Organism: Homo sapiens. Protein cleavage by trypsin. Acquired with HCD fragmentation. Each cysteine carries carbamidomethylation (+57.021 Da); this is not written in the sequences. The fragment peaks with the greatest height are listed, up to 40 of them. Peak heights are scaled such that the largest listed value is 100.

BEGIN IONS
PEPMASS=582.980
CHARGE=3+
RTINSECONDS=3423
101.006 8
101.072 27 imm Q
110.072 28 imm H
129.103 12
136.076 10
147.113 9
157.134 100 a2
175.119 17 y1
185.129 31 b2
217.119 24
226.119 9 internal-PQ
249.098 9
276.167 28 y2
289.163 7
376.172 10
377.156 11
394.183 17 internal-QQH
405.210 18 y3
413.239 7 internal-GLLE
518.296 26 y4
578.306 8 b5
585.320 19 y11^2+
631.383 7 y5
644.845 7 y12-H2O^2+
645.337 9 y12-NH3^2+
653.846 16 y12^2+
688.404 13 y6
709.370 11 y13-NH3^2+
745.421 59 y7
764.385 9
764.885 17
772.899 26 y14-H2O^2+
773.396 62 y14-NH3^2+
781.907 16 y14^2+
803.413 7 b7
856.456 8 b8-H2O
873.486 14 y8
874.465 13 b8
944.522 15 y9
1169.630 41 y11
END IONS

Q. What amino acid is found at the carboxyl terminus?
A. Arginine, written R.

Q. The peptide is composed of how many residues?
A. Length: 16 residues.

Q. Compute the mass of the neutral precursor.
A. Multiplying (m/z − 1.00728) by 3 gives a neutral mass of 1745.918 Da.

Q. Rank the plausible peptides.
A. ALQQHPQAQGGLLETR (99%)

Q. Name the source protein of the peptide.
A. Coiled-coil domain-containing protein 141 (CCDC141, Q6ZP82), residues 1331 to 1346.

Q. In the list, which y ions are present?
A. y1, y2, y3, y4, y5, y6, y7, y8, y9, y11, y12 and y14.

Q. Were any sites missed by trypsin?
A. No.

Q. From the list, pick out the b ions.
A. b2, b5, b7 and b8.